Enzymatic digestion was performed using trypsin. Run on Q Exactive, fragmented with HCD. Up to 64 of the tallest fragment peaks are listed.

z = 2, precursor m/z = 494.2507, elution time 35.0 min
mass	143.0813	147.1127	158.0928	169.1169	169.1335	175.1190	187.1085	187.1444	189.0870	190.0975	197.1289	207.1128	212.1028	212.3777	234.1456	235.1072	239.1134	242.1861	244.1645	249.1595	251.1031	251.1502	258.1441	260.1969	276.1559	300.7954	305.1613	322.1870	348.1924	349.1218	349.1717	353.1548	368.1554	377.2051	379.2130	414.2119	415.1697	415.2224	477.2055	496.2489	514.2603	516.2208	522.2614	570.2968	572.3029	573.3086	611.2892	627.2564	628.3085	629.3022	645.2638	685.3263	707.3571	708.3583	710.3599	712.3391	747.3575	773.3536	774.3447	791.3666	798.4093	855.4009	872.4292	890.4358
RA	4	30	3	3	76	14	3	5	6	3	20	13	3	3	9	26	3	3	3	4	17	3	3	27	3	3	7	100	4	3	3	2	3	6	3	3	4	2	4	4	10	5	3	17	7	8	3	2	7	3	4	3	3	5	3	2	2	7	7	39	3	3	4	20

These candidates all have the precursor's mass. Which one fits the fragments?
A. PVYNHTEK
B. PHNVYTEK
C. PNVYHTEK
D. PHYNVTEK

PVYNHTEK, listed as A.

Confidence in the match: confident
Assigned peaks: 147.1127 (y1), 169.1335 (a2), 197.1289 (b2), 258.1441 (y2-H2O), 276.1559 (y2), 353.1548 (int. NHT), 368.1554 (int. HTE), 377.2051 (y3), 415.1697 (int. YNH), 496.2489 (y4-H2O), 514.2603 (y4), 516.2208 (int. YNHT), 611.2892 (b5), 628.3085 (y5), 712.3391 (b6), 773.3536 (y6-H2O), 774.3447 (y6-NH3), 791.3666 (y6), 872.4292 (y7-H2O), 890.4358 (y7)